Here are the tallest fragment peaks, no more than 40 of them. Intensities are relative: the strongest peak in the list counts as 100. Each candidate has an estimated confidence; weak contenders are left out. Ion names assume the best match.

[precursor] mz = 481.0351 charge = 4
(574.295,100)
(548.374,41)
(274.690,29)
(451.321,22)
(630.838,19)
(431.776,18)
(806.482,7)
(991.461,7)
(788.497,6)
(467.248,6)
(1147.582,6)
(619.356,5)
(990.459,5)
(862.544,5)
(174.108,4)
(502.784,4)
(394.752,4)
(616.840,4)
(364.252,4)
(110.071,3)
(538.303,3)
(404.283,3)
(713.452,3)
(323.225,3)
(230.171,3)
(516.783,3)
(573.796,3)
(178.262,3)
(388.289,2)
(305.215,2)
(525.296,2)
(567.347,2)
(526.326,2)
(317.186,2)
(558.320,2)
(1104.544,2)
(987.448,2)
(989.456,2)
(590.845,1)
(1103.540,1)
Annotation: y1 = 451.32 | y2 = 548.37 | y2(2+) = 274.69 | b3(2+) = 317.19 | b5(2+) = 467.25 | b6(2+) = 516.78 | b7 = 1147.58 | b7(2+) = 574.30 | b8(2+) = 630.84 | tag ion = 305.22
Proposed peptides:
#1 (tmtpro)-GRDWNVDLIPK(tmtpro)	confident
Modified residues: a TMTpro tag on the N-terminus and a TMTpro tag on K11 | Chemical formula: C75[13C]14H143N19[15N]4O23 | Monoisotopic mass: 1920.1078 Da | Error: +1.8 ppm | Bonds covered: 7 of 10 | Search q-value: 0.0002 | Observed mass: 1920.111 Da | Residues whose order the peaks leave open: G1-D3, W4-N5

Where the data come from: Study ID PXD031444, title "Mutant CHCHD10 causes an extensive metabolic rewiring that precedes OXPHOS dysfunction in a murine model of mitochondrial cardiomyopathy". The sample under study is from Mus musculus. Conditions of this sample: material: heart. Cleaved with trypsin. Precursors were fragmented using HCD; instrument: Orbitrap Fusion Lumos.